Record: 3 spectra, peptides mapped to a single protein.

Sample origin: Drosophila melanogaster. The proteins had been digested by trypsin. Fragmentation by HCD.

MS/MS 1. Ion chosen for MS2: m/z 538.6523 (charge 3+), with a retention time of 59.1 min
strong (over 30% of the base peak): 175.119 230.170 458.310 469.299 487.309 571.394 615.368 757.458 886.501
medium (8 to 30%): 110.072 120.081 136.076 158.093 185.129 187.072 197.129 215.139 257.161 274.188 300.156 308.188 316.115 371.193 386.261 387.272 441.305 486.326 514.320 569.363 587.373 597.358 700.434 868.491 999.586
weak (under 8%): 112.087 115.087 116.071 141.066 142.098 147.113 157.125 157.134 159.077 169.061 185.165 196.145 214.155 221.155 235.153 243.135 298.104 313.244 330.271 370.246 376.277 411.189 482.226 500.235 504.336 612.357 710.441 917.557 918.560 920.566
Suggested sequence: EK(tmt)QLEGEIAIVR (0.99)
Explained peaks: immonium R-NH3 (112.087); int(IA-CO) (157.134); y1-NH3 (158.093); int(EG-CO) (159.077); int(EG-H2O) (169.061); y1 (175.119); int(IA) (185.129); int(EG) (187.072); int(LE-CO) (215.139); cleaved tag (230.170); b2-H2O^2 (235.153); int(LE) (243.135); y2-NH3 (257.161); y2 (274.188); int(EGE-H2O) (298.104); int(LEG) (300.156); b3^2 (308.188); int(EGE) (316.115); y3-NH3 (370.246); int(QLE) (371.193); y3 (387.272); y4 (458.310); b2-H2O (469.299); int(K(tmt)Q) (486.326); b2 (487.309); y5 (571.394); a3 (587.373); b3-H2O (597.358); b3 (615.368); y6 (700.434); b4-H2O (710.441); y7 (757.458); y8-H2O (868.491); y8 (886.501); y9 (999.586)

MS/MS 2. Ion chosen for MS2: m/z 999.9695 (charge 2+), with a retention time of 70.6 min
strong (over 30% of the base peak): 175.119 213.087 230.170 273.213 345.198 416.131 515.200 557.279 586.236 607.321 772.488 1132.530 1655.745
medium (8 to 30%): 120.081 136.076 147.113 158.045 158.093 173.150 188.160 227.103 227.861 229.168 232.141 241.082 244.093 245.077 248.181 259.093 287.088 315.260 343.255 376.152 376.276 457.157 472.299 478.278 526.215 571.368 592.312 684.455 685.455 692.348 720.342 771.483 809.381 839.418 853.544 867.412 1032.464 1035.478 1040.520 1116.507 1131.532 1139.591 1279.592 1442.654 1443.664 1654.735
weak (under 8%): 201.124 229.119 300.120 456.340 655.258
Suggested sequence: (tmt)-DPDYFPPESDEFGVR (0.99)
Explained peaks: immonium F (120.081); immonium Y (136.076); y1-NH3 (158.093); y1 (175.119); cleaved tag (230.170); b1 (345.198); int(PDY) (376.152); y4 (478.278); int(PPESD) (526.215); b3 (557.279); y5 (607.321); int(PPESDE) (655.258); a4 (692.348); b4 (720.342); y7 (809.381); a5 (839.418); b5 (867.412); y9 (1035.478); y10 (1132.530); y11 (1279.592); y12 (1442.654); y14 (1654.735)

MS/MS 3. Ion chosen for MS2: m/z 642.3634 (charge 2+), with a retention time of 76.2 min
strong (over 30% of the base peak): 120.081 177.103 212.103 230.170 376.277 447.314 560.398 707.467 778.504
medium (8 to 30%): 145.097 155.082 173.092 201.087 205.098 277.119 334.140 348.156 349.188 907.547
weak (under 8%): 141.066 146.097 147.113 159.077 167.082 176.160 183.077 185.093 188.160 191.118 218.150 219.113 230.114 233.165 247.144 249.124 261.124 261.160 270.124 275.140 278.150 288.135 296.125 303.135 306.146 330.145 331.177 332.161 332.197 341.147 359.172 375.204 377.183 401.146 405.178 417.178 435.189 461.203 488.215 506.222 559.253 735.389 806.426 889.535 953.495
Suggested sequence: ATGFEAFLAK(tmt) (0.99)
Explained peaks: immonium F (120.081); int(TG-H2O) (141.066); a2 (145.097); b2-H2O (155.082); int(TG) (159.077); b2 (173.092); int(GF-CO) (177.103); int(EA-H2O) (183.077); int(AF-CO) (191.118); int(EA) (201.087); int(GF) (205.098); b3-H2O (212.103); int(AF) (219.113); b3 (230.114); cleaved tag (230.170); int(FL-CO) (233.165); int(FE-CO) (249.124); int(FL) (261.160); int(FE) (277.119); int(TGF-H2O) (288.135); int(TGF) (306.146); int(FEA-H2O) (330.145); int(AFL) (332.197); int(GFE) (334.140); int(FEA) (348.156); a4 (349.188); b4-H2O (359.172); y1 (376.277); b4 (377.183); int(GFEA) (405.178); int(TGFE) (435.189); y2 (447.314); b5-H2O (488.215); b5 (506.222); b6-H2O (559.253); y3 (560.398); y4 (707.467); y5 (778.504); y6-H2O (889.535); y6 (907.547)

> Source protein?
2-oxoglutarate dehydrogenase, mitochondrial (Ogdh1, A8JNU6).

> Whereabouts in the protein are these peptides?
ATGFEAFLAK (256-265), DPDYFPPESDEFGVR (798-812), EKQLEGEIAIVR (910-921).

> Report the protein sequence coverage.
Of the 1105 residues in the protein, the peptides cover 37, or 3%.